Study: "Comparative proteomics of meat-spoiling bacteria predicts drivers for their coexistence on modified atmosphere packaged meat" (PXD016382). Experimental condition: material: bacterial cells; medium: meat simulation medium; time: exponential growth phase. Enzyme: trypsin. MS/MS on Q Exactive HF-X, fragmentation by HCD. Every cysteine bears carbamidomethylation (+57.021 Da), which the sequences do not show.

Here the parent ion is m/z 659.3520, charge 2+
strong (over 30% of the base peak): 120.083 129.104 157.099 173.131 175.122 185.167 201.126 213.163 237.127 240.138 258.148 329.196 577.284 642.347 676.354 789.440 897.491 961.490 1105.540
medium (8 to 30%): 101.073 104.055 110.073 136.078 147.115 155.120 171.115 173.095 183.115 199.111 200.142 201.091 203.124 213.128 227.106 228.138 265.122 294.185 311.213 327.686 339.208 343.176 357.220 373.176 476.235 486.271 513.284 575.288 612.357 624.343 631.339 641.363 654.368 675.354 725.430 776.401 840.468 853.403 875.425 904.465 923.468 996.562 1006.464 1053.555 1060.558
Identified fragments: 961.490 [y9]; 258.148 [b3]; 240.138 [b3-H2O]; 185.167 [int LV-CO]; 577.284 [y5]; 129.104 [a2]; 897.491 [y9-CH4SO]; 213.163 [int LV]; 173.131 [int VT-CO]; 329.196 [y3]; 676.354 [y6]; 201.126 [int VT]; 175.122 [y1]; 157.099 [b2]; 789.440 [y7]; 339.208 [b4-H2O]; 904.465 [y8]; 476.235 [y4]; 1060.558 [y10]; 612.357 [y6-CH4SO]; 513.284 [y5-CH4SO]; 104.055 [Imm-M]; 183.115 [int VT-H2O]; 840.468 [y8-CH4SO]; 624.343 [b7-H2O]; 996.562 [y10-CH4SO]; 373.176 [int TVGD]; 357.220 [b4]
Rank 1: GVTVGDLVTM(+15.99)PGR
How sure: 99%
Other candidates: none in contention
Modified residues: oxidation on M10; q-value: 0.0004; Residues whose order the peaks leave open: G1-V2, P11-G12